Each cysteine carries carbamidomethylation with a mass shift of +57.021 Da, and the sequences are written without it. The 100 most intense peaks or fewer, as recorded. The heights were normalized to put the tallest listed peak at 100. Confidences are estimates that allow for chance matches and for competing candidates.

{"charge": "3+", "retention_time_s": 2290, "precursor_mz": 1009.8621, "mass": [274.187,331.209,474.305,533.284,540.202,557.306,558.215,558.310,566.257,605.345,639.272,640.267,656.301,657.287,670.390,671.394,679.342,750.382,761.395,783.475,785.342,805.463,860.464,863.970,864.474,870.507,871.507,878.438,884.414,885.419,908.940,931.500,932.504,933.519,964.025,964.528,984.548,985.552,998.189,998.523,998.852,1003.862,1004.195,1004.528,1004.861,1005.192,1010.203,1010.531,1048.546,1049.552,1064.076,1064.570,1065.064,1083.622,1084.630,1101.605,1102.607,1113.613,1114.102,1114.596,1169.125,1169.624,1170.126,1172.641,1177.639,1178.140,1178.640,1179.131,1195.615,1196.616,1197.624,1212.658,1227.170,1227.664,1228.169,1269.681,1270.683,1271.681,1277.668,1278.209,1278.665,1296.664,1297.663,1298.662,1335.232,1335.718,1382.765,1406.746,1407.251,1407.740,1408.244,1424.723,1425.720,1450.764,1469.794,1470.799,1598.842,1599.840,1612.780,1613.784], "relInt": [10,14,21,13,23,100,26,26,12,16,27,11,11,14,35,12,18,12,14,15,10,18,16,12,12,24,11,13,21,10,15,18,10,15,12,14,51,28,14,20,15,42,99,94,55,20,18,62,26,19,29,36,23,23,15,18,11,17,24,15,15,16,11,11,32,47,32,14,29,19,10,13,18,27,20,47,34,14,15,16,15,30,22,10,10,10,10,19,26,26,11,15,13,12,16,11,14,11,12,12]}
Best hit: QSGSNTVQVAESIKESLGEVNSLLPEGVR [confident, 99%]
Error: +4.1 ppm
Share of listed intensity explained: 64%
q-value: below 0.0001
Measured neutral mass: 3026.564 Da
Stretches of unproven order: Q1-S2, G3-T6, A10-E11, S12-I13, P25-E26, V28-R29
Labelled peaks: 274.187 -> y2, 331.209 -> y3, 557.306 -> y5, 558.215 -> b6-NH3, 558.310 -> y5 M+1, 656.301 -> b7-H2O, 657.287 -> b7-NH3, 670.390 -> y6, 671.394 -> y6 M+1, 783.475 -> y7, 785.342 -> b8-NH3, 863.970 -> y16²⁺, 864.474 -> y16²⁺ M+1, 870.507 -> y8, 871.507 -> y8 M+1, 884.414 -> b9-NH3, 885.419 -> b9-NH3 M+1, 964.025 -> y18²⁺, 964.528 -> y18²⁺ M+1, 984.548 -> y9, 985.552 -> y9 M+1, 1003.862 -> parent-H2O³⁺, 1004.195 -> parent-NH3³⁺, 1004.528 -> parent-NH3³⁺ M+1, 1004.861 -> parent-NH3³⁺ M+2, 1005.192 -> parent-NH3³⁺ M+3, 1064.076 -> y20²⁺, 1064.570 -> y20²⁺ M+1, 1065.064 -> y20²⁺ M+2, 1083.622 -> y10, 1084.630 -> y10 M+1, 1113.613 -> y21²⁺, 1169.125 -> y22-NH3²⁺, 1169.624 -> y22-NH3²⁺ M+1, 1170.126 -> y22-NH3²⁺ M+2, 1177.639 -> y22²⁺, 1178.140 -> y22²⁺ M+1, 1178.640 -> y22²⁺ M+2, 1212.658 -> y11, 1227.170 -> y23²⁺, 1227.664 -> y23²⁺ M+1, 1228.169 -> y23²⁺ M+2, 1269.681 -> y12, 1270.683 -> y12 M+1, 1271.681 -> y12 M+2, 1382.765 -> y13, 1406.746 -> y27²⁺, 1407.251 -> y27²⁺ M+1, 1407.740 -> y27²⁺ M+2, 1408.244 -> y27²⁺ M+3, 1469.794 -> y14, 1470.799 -> y14 M+1, 1598.842 -> y15, 1599.840 -> y15 M+1
Likely also present: EIHDAIAQGTDTYGMQTFDQSLMSLVR, 3+, precursor 1009.81. Ions: 474.305 -> y4, 566.257 -> b5, 605.345 -> y5, 679.342 -> b6, 750.382 -> b7, 805.463 -> y7, 878.438 -> b8, 933.519 -> y8, 1048.546 -> y9, 1195.615 -> y10, 1296.664 -> y11, 1424.723 -> y12, 1612.780 -> y14

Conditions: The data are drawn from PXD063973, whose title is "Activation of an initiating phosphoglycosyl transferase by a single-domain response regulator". The biological source of the sample is Myxococcus xanthus DK 1622. Proteolytic enzyme: trypsin. Recorded with HCD fragmentation (instrument: Orbitrap Exploris 480).